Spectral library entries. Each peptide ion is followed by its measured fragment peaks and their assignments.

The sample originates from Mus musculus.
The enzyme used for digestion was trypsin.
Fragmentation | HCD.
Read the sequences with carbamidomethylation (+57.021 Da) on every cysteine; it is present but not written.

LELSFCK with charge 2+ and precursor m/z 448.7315
102.055=0.12[immonium E] 104.859=0.07 120.081=0.46[immonium F]
129.102=0.14[y1-H2O] 133.043=0.31[immonium C(cam)] 133.086=0.09
134.850=0.08 134.865=0.11 134.870=0.19
147.113=0.08[y1] 152.444=0.10 165.103=0.12
196.851=0.10 197.129=0.08 215.139=1.00[a2]
234.128=0.09 243.134=0.31[b2] 260.164=0.12
293.705=0.08 307.143=0.91[y2] 308.106=0.09[internal FC]
325.839=0.09 326.764=0.07 345.217=0.33
406.421=0.08 454.212=0.14[y3] 541.244=0.33[y4]
555.295=0.09 654.327=0.13[y5] 870.171=0.08
932.643=0.09
Match confidence: 0.99

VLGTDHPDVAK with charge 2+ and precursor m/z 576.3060
102.055=0.08 110.072=0.17[immonium H] 129.102=0.26[y1-H2O]
130.086=0.25[y1-NH3] 134.957=0.04 147.113=0.31[y1]
185.165=0.69[a2] 201.123=0.27[y2-NH3] 213.087=0.13[internal PD]
213.160=0.15[b2] 215.139=0.25 217.082=0.24[internal TD]
218.150=0.15[y2] 229.118=1.00 243.134=0.43
312.156=0.16[internal PDV] 317.132=0.05 317.218=0.12[y3]
330.167=0.04 332.135=0.04 342.202=0.19
348.176=0.04 350.146=0.04[internal DHP] 383.167=0.08
383.193=0.09[internal PDVA] 411.163=0.12[internal GTDH] 421.224=0.13
470.228=0.08[y9^2+] 524.246=0.05 526.772=0.05[y10^2+]
529.298=0.44[y5] 623.242=0.09 666.355=0.12[y6]
722.309=0.12 736.327=0.04 744.388=0.09
793.347=0.05 835.393=0.04[b8] 939.454=0.29[y9]
1052.537=0.03[y10]
Match confidence: 0.99